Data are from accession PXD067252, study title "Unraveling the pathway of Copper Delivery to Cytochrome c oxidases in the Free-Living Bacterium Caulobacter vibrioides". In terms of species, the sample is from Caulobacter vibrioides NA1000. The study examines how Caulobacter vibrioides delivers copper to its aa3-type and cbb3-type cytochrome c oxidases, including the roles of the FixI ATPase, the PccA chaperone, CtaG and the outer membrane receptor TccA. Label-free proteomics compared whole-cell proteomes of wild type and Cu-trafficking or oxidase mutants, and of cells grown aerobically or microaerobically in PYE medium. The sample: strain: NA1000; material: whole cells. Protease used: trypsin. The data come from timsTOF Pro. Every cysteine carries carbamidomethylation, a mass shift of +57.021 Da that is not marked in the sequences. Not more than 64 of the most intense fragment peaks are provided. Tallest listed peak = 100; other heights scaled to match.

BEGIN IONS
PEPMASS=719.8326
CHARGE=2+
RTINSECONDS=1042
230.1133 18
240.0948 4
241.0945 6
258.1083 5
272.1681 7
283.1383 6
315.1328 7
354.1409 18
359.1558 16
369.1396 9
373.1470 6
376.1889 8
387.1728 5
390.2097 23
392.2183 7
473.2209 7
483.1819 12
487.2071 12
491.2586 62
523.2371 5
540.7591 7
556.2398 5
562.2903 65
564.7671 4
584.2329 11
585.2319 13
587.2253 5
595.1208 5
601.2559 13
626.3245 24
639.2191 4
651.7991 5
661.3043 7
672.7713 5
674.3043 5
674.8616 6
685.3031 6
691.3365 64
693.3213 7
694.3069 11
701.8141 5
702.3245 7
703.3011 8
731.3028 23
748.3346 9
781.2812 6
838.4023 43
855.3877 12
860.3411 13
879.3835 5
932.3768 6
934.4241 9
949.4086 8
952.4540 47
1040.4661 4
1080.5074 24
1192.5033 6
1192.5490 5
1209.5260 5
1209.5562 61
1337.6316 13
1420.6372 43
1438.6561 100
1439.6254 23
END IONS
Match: TQEQNFEATSQR
Confidence: almost certain
Calculated mass: 1437.6484 Da
Explained intensity: 65%
Cleavages seen: 9 of 11
Protein: TonB-dependent receptor SucA (CCNA_01194, A0A0H3C7C3)
Position in protein: 648-659
Protein's organism: Caulobacter vibrioides
Residues whose order the peaks leave open: S10-R12
What each peak is: 230.1133 b2; 258.1083 internal QE; 359.1558 b3; 390.2097 y3; 487.2071 b4; 491.2586 y4; 540.7591 y9^2; 562.2903 y5; 584.2329 b5-NH3; 601.2559 b5; 674.3043 y6-NH3; 691.3365 y6; 731.3028 b6-NH3; 748.3346 b6; 838.4023 y7; 860.3411 b7-NH3; 934.4241 y8-H2O; 952.4540 y8; 1080.5074 y9; 1192.5033 y10-NH3; 1209.5562 y10; 1337.6316 y11; 1438.6561 precursor